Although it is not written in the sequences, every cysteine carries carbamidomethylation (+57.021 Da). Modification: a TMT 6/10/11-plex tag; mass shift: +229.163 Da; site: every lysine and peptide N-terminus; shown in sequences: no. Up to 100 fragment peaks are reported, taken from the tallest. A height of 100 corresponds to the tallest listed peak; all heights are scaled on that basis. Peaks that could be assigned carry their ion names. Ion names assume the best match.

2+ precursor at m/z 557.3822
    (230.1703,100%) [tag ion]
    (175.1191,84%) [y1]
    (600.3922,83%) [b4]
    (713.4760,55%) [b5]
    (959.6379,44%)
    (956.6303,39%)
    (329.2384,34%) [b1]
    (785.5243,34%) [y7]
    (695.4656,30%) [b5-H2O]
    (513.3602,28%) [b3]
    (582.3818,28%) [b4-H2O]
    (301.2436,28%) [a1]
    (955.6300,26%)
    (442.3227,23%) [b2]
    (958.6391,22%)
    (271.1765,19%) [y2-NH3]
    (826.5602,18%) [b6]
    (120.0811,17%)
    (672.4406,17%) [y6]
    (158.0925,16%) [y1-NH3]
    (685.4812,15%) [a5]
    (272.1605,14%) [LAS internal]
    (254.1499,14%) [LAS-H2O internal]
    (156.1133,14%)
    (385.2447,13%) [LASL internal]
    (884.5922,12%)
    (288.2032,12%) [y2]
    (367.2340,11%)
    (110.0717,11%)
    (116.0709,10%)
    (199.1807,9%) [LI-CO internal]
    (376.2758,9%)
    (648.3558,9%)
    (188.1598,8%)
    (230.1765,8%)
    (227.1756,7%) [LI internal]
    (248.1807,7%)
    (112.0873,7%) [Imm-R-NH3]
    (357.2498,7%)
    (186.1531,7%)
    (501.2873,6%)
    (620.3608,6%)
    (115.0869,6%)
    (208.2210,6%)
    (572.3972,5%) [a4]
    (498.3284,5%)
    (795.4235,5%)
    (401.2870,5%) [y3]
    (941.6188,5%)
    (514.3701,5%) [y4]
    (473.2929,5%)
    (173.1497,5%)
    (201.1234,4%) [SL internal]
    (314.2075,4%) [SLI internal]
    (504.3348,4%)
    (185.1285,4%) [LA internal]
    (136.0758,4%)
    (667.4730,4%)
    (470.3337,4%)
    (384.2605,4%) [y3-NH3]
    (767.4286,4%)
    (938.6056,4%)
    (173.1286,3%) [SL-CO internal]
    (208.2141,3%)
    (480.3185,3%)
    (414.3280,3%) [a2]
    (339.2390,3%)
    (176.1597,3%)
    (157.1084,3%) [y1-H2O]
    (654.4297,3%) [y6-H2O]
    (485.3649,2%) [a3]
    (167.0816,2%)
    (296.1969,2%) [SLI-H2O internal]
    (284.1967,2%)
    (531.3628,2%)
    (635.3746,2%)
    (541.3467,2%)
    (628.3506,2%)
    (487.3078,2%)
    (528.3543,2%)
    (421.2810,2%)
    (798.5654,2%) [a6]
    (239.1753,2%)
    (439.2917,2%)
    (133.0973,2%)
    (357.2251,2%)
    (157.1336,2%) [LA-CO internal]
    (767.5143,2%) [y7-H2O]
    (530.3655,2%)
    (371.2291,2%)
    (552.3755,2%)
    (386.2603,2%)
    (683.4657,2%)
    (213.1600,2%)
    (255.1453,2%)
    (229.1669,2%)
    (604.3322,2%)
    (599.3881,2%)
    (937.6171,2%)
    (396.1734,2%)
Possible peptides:
  VLASLIIR [99%]
Elemental formula: C49[13C]4H97N12[15N]O12
Calculated mass: 1112.7484 Da
Precursor error: +1.3 ppm
Share of listed intensity explained: 65%
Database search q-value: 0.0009
Order taken from the database: none

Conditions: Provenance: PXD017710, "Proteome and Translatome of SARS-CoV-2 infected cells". The biological material was derived from Homo sapiens. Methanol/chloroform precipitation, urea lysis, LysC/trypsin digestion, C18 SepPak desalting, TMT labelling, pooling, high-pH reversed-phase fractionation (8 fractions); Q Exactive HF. Sample conditions: run type: fraction series; material: cells; fraction: 8. The protease used was trypsin. Peptides were fragmented with HCD and the spectra were recorded on Q Exactive HF.